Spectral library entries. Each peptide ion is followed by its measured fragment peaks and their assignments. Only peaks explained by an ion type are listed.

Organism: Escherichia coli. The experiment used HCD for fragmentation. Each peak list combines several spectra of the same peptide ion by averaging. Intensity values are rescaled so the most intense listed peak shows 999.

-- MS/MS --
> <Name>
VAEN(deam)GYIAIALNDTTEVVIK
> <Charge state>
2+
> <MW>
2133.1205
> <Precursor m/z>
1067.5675
# mz RelativeIntensity annotation
1202.662 999 y11
1386.783 887 y13
1315.747 531 y12
1131.625 434 y10
1018.542 347 y9
1499.867 334 y14
136.075 262 immonium Y
171.113 255 b2
819.388 222 b8
129.102 206 y1-H2O
147.113 185 y1
635.268 185 b6
336.119 169 internal N(deam)GY
748.351 158 b7
607.270 158 a6
359.265 149 y3
904.486 139 a9
260.197 134 y2
458.333 125 y4
143.118 122 a2
789.468 122 y7
300.155 115 b3
932.470 107 b9
Conf.: high, 99%

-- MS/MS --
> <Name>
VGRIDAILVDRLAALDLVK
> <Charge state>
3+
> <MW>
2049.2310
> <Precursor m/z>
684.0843
# mz RelativeIntensity annotation
846.494 999 b16 2+
903.037 424 b17 2+
952.570 226 b18 2+
147.113 217 y1
938.574 101 y17-H2O 2+
246.181 99 y2
359.265 72 y3
541.310 71 b5
732.439 71 b14 2+
1052.611 57 b10
725.432 47 b7
788.981 47 b15 2+
499.822 41 y9 2+
838.514 36 b8
696.921 31 b13 2+
604.859 24 b11 2+
612.347 22 b6
313.198 19 b3
199.180 19 internal IL-CO
227.175 16 internal IL
755.472 16 y14 2+
228.170 15 y2-H2O
Conf.: high, 99%